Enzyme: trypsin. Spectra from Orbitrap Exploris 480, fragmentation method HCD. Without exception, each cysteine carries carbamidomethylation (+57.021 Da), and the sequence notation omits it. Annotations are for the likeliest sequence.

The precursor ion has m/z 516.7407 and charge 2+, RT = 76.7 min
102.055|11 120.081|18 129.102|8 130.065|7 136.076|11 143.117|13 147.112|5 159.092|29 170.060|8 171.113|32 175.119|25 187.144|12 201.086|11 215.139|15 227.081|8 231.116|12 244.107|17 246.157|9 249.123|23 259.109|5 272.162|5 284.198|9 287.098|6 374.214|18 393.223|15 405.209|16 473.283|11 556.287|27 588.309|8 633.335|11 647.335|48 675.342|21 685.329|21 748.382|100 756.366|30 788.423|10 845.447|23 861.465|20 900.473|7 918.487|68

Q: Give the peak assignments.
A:
* 175.119 = y1 +R
* 246.157 = y2 +A
* 393.223 = y3 +F
* 556.287 = y4 +Y
* 685.329 = y5 +E
* 756.366 = y6 +A
* 259.109 = b2-H2O
* 102.055 = a1
* 249.123 = a2
* 120.081 = imm. F
* 136.076 = imm. Y

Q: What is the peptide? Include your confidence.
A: EFAEYFAR
How sure: secure, 99%

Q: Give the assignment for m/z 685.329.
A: Ion y5 is the peak at m/z 685.329: the last 5 residues (EYFAR), charge 1+.

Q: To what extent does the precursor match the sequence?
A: -4.3 ppm, based on a calculated m/z of 516.7429.